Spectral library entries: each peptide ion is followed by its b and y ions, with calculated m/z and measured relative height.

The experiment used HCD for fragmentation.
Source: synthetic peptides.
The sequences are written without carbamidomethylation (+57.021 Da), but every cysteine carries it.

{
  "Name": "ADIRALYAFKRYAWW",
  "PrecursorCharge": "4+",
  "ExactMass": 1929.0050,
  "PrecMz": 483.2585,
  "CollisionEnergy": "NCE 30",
  "masses": [187.071,205.097,228.632,264.150,320.692,391.176,402.224,455.240,456.257,490.273,513.953,527.294,528.774,544.293,564.293,575.979,581.988,620.330,640.378,645.825,702.367,734.907,737.885,770.425,781.378,803.441,874.478,909.473,1056.541],
  "heights": [16,52,5,2,2,11,2,3,10,2,18,15,9,12,21,9,85,100,18,28,3,21,2,44,8,13,5,10,7],
  "annotation": ["b2","y1","b4^2+","b5^2+","b6^2+","y2","b7^2+","y6^2+","b4","b12^3+","b13^3+","b5","y7^2+","y12^3+","y8^2+","b14^3+","y13^3+","y14^3+","b6","y9^2+","y10^2+","b12^2+","y11^2+","b13^2+","y5","b7","b8","y6","y7"]
}

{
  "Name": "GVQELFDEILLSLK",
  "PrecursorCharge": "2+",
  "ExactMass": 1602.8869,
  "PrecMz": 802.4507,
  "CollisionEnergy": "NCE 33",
  "masses": [147.113,157.097,260.197,285.156,347.229,414.198,460.313,527.282,539.313,573.397,674.351,686.481,815.524,918.420,930.551,1031.504,1077.619,1190.703,1319.746,1447.804],
  "heights": [29,37,21,58,76,48,51,16,2,45,3,18,22,2,54,3,100,45,30,5],
  "annotation": ["y1","b2","y2","b3","y3","b4","y4","b5","y9^2+","y5","b6","y6","y7","b8","y8","b9","y9","y10","y11","y12"]
}

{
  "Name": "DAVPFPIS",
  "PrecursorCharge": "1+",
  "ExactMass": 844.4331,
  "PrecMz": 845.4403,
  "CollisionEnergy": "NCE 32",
  "masses": [187.071,219.134,286.140,316.187,383.193,463.255,560.308],
  "heights": [5,3,7,100,6,10,21],
  "annotation": ["b2","y2","b3","y3","b4","y4","y5"]
}